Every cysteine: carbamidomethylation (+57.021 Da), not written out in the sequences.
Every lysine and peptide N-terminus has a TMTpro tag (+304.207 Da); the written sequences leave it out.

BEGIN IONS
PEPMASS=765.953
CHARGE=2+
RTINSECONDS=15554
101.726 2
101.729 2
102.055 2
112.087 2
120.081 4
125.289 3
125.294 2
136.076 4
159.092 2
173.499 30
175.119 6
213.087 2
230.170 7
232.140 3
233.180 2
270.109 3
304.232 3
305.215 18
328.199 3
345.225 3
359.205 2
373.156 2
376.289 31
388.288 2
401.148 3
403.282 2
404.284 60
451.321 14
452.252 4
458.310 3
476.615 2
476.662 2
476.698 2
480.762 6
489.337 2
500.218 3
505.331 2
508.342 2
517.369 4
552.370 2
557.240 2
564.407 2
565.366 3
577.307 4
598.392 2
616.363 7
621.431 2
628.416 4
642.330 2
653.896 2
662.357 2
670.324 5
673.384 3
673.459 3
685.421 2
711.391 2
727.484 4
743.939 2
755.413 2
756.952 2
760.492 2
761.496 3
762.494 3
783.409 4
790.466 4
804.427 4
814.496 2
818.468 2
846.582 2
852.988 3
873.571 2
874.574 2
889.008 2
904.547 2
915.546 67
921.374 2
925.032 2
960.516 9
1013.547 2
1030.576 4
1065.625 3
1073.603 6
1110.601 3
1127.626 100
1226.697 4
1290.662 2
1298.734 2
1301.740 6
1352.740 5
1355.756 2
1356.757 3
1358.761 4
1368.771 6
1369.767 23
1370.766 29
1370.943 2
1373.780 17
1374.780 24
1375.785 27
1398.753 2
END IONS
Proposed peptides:
1. VPDGMVGLIIGR (prob. 99%)
PTMs: only the fixed ones | Calculated monoisotopic mass: 1529.8924 Da | Intensity explained: 51% | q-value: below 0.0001
Labelled peaks:
y11	1127.63
y9	915.55
b1	404.28
a1	376.29
intact tag	305.22
b7	960.52
b3	616.36
y1	175.12
b8	1073.60
b5	804.43
y6	628.42
y7	727.48
y10	1030.58
PDG internal	270.11
y3-NH3	328.20
y3	345.23
y4	458.31
PDGMV internal	500.22
PDGM internal	401.15
y11-NH3	1110.60
y2	232.14
b4	673.38
PDGMVG internal	557.24
imm. R-NH3	112.09
PD internal	213.09
precursor-H2O++	756.95
y10-NH3	1013.55

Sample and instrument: Organism(s): Mus musculus. Digestion protease: trypsin. Instrument used: Orbitrap Fusion. Fragmentation used: HCD.